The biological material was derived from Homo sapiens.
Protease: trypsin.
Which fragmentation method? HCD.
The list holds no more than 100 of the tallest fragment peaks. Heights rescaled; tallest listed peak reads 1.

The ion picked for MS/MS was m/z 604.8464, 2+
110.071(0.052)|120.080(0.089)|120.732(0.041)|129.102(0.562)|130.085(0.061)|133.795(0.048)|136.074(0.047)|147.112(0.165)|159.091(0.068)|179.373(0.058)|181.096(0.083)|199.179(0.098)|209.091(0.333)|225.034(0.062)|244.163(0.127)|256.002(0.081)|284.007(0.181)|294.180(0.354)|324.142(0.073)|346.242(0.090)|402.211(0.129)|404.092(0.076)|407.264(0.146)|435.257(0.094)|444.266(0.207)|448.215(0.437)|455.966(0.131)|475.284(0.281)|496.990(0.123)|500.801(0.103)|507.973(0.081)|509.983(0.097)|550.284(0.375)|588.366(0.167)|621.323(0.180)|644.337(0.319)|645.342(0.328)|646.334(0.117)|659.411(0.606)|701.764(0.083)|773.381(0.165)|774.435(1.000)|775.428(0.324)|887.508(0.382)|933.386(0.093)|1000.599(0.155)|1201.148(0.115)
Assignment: [Gln->pyro-Glu]-QPILDAIEAKK (confidence 99%)
Explained intensity: 59%
Cleavages seen: 8 of 10
Organism: Homo sapiens
Neutral mass: 1207.678 Da
Annotated peaks:
y1-H2O 129.102
y1-NH3 130.085
y1 147.112
a2 181.096
b2 209.091
a3 294.180
y3 346.242
a4 407.264
b4 435.257
y8^2 444.266
y4 475.284
y9^2 500.801
b5 550.284
y5 588.366
b6 621.323
y6 659.411
y7 774.435
y8 887.508
y9 1000.599